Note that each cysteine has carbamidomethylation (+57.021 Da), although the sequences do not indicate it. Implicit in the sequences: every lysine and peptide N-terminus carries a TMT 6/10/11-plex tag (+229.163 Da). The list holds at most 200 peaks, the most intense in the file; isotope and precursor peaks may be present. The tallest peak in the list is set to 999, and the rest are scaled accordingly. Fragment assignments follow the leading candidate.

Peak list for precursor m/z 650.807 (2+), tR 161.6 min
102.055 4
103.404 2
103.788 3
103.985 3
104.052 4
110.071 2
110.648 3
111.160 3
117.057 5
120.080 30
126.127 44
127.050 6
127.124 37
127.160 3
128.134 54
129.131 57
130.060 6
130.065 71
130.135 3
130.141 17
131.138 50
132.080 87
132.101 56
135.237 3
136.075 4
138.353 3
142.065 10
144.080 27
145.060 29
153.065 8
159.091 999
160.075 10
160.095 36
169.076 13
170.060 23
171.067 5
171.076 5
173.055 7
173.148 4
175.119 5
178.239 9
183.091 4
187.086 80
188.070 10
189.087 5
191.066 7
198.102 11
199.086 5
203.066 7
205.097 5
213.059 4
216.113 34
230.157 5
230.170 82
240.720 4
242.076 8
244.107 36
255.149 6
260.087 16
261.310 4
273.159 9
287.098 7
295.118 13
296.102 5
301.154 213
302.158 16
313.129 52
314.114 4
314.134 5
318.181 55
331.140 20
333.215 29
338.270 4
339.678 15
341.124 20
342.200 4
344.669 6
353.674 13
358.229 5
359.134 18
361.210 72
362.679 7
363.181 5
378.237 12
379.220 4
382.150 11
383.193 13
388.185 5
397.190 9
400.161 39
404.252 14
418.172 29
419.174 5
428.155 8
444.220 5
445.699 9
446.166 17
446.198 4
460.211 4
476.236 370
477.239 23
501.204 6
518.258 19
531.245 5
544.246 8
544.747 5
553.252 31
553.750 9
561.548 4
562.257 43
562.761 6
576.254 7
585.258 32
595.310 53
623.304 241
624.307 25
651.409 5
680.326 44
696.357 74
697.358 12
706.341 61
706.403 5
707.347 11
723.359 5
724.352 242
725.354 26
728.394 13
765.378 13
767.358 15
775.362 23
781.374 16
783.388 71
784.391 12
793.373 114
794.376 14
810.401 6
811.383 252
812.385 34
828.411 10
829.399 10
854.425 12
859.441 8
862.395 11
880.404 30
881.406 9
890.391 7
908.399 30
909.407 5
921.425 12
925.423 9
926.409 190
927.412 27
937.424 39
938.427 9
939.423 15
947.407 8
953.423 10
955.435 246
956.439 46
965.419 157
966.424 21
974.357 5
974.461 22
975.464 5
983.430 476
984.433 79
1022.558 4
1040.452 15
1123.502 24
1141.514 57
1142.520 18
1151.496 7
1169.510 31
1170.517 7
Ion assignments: 132.10 -> y1; 318.18 -> y2; 361.21 -> b1; 476.24 -> b2; 623.30 -> b3; 724.35 -> b4; 811.38 -> b5; 926.41 -> b6; 983.43 -> b7; 1169.51 -> b8; 706.34 -> b4-18; 793.37 -> b5-18; 908.40 -> b6-18; 965.42 -> b7-18; 1151.50 -> b8-18; 333.22 -> a1; 595.31 -> a3; 696.36 -> a4; 783.39 -> a5; 955.44 -> a7; 1141.51 -> a8; 145.06 -> internal N[+0.9840]G-28; 171.08 -> internal TS-18; 173.06 -> internal N[+0.9840]G; 189.09 -> internal TS; 203.07 -> internal SN[+0.9840]; 216.11 -> internal GW-28; 242.08 -> internal SN[+0.9840]G-18; 244.11 -> internal GW; 260.09 -> internal SN[+0.9840]G; 359.13 -> internal N[+0.9840]GW; 446.17 -> internal SN[+0.9840]GW; 104.05 -> Imm-M; 120.08 -> Imm-F; 159.09 -> Imm-W; 230.17 -> cleaved tag; 126.13 -> reporter; 127.12 -> reporter; 128.13 -> reporter; 129.13 -> reporter; 130.14 -> reporter; 130.14 -> reporter; 131.14 -> reporter; 160.10 -> Imm-W M+1; 477.24 -> b2 M+1; 624.31 -> b3 M+1; 697.36 -> a4 M+1; 707.35 -> b4-18 M+1; 725.35 -> b4 M+1; 784.39 -> a5 M+1; 794.38 -> b5-18 M+1; 812.39 -> b5 M+1; 909.41 -> b6-18 M+1; 927.41 -> b6 M+1; 956.44 -> a7 M+1; 966.42 -> b7-18 M+1; 984.43 -> b7 M+1; 1142.52 -> a8 M+1; 1170.52 -> b8 M+1
Best candidate: MDFTSN[+0.9840]GWL, probability 99%
Species: Felis catus
Measured neutral mass: 1299.599 Da

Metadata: Sampled organism(s): Felis catus. Experimental condition: material: kidney cortex. The enzyme used for digestion was trypsin. MS used: Orbitrap Fusion Lumos.